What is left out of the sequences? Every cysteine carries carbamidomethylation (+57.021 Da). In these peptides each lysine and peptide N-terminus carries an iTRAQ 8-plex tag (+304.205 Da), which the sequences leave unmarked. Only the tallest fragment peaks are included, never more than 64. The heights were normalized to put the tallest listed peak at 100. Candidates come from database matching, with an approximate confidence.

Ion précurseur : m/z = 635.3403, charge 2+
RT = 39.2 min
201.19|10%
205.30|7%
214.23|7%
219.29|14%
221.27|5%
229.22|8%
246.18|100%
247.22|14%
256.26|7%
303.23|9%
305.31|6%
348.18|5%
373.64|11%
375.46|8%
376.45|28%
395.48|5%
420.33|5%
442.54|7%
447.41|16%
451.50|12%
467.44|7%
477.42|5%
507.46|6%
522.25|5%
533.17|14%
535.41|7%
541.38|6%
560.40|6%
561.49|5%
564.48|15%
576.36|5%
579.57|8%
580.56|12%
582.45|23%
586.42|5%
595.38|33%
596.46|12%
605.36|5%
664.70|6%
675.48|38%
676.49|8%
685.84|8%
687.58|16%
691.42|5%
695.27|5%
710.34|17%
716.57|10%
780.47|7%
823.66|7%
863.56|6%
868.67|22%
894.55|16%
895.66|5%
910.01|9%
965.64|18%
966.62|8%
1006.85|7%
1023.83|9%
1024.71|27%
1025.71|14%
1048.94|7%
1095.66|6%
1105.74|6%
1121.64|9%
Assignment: AALDFSDAR
Certainty: 0.99
Elemental formula: C48[13C]7H88N15[15N]O18 | Precursor mass error: -0.6 ppm | Share of listed intensity explained: 44% | Residues whose order the peaks leave open: F5-D7
Peak assignments:
201.19|10% (unknown)
205.30|7% (unknown)
214.23|7% (unknown)
219.29|14% (unknown)
221.27|5% (unknown)
229.22|8% (y_2-NH3)
246.18|100% (y_2)
247.22|14% (unknown)
256.26|7% (unknown)
303.23|9% (unknown)
305.31|6% (unknown)
348.18|5% (unknown)
373.64|11% (unknown)
375.46|8% (unknown)
376.45|28% (b_1)
395.48|5% (unknown)
420.33|5% (unknown)
442.54|7% (unknown)
447.41|16% (b_2)
451.50|12% (unknown)
467.44|7% (unknown)
477.42|5% (unknown)
507.46|6% (unknown)
522.25|5% (unknown)
533.17|14% (unknown)
535.41|7% (unknown)
541.38|6% (unknown)
560.40|6% (b_3)
561.49|5% (unknown)
564.48|15% (unknown)
576.36|5% (unknown)
579.57|8% (unknown)
580.56|12% (unknown)
582.45|23% (unknown)
586.42|5% (unknown)
595.38|33% (y_5)
596.46|12% (y_5 isotope)
605.36|5% (unknown)
664.70|6% (unknown)
675.48|38% (b_4)
676.49|8% (b_4 isotope)
685.84|8% (unknown)
687.58|16% (unknown)
691.42|5% (unknown)
695.27|5% (unknown)
710.34|17% (y_6)
716.57|10% (unknown)
780.47|7% (unknown)
823.66|7% (unknown)
863.56|6% (unknown)
868.67|22% (unknown)
894.55|16% (y_8)
895.66|5% (y_8 isotope)
910.01|9% (unknown)
965.64|18% (unknown)
966.62|8% (unknown)
1006.85|7% (unknown)
1023.83|9% (unknown)
1024.71|27% (b_7)
1025.71|14% (b_7 isotope)
1048.94|7% (unknown)
1095.66|6% (b_8)
1105.74|6% (unknown)
1121.64|9% (unknown)

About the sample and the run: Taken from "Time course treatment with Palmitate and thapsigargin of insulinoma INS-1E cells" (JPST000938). Organism(s): Rattus rattus. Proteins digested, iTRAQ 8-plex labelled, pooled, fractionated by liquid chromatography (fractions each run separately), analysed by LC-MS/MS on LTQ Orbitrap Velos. Recorded for this sample: material: INS-1E insulinoma cells; strain: INS-1E. Proteins were subjected to digestion with trypsin. The spectra come from LTQ Orbitrap Velos, and fragmentation was by CID. Fragment m/z values are accurate only to about 0.5.